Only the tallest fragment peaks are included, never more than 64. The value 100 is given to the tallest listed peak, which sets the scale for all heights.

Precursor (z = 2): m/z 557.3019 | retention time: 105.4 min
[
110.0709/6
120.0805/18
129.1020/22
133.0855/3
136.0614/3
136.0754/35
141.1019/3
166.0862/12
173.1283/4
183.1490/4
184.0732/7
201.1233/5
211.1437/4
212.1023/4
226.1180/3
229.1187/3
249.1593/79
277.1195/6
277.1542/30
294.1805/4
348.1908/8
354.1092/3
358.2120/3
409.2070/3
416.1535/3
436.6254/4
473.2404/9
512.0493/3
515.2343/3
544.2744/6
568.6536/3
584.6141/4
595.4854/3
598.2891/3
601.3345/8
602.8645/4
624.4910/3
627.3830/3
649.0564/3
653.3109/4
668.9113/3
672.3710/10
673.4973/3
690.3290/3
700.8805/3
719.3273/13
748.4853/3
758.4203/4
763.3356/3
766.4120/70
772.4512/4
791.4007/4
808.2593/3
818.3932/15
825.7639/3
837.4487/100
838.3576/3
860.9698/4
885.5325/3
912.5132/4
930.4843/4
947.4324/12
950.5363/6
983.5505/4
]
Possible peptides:
#1 YIAPLFDKF - 99%
Calculated mass: 1112.5906 Da
Intensity explained: 63%
Backbone bonds with an ion: 6 of 8
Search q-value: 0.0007
Source protein: CAAX prenyl protease 1 homolog (ZMPSTE24, O75844)
Taxon: Homo sapiens
Observed mass: 1112.589 Da
Fragment annotation: 166.0862 is y1, 294.1805 is y2, 409.2070 is y3, 766.4120 is y6, 837.4487 is y7, 950.5363 is y8, 277.1542 is b2, 348.1908 is b3, 249.1593 is a2, 183.1490 is int(PL-CO), 211.1437 is int(PL), 358.2120 is int(PLF), 473.2404 is int(PLFD), 601.3345 is int(PLFDK), 120.0805 is Imm-F, 136.0754 is Imm-Y

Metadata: Sample source (organism): Homo sapiens. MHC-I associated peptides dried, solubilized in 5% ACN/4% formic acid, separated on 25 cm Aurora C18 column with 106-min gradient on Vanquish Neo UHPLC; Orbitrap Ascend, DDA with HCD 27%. Experimental condition: strain: CAMA-1; material: cell line; health: breast adenocarcinoma (HR+); treatment: abemaciclib. Digestion enzyme: none used. These spectra were measured on LTQ FT.